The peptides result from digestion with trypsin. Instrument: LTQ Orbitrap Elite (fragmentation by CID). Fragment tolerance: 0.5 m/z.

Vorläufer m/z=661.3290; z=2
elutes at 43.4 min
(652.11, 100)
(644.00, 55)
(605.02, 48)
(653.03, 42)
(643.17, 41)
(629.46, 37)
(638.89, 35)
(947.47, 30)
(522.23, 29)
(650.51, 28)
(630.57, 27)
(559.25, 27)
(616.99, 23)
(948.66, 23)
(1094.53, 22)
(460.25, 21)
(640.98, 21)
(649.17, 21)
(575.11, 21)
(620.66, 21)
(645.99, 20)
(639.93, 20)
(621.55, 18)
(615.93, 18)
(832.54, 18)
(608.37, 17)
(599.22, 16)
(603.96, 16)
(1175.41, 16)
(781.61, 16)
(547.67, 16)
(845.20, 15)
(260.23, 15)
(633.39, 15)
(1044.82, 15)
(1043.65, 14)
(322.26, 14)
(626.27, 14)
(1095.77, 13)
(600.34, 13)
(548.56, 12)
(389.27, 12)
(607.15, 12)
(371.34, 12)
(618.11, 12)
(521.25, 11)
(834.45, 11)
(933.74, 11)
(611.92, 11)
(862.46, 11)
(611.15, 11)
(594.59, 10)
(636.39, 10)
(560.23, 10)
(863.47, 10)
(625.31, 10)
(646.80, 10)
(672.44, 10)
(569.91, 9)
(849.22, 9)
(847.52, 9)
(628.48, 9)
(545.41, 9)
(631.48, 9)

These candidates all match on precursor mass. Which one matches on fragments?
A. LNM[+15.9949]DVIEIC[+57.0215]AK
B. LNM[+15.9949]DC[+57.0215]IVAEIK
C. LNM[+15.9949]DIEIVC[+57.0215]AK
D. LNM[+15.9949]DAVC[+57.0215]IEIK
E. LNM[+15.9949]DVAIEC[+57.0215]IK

B, sequence LNM[+15.9949]DC[+57.0215]IVAEIK. The matched b and y ions number 7 for A, 14 for B, 7 for C, 9 for D and 7 for E.

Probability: 99%
Peak identities: 260.23 y2, 389.27 y3, 460.25 y4, 559.25 y5, 560.23 y5+i, 605.02 y10(2+), 652.11 p-18(2+), 672.44 y6, 832.54 y7, 862.46 b7, 947.47 y8, 948.66 y8+i, 1094.53 y9, 1175.41 b10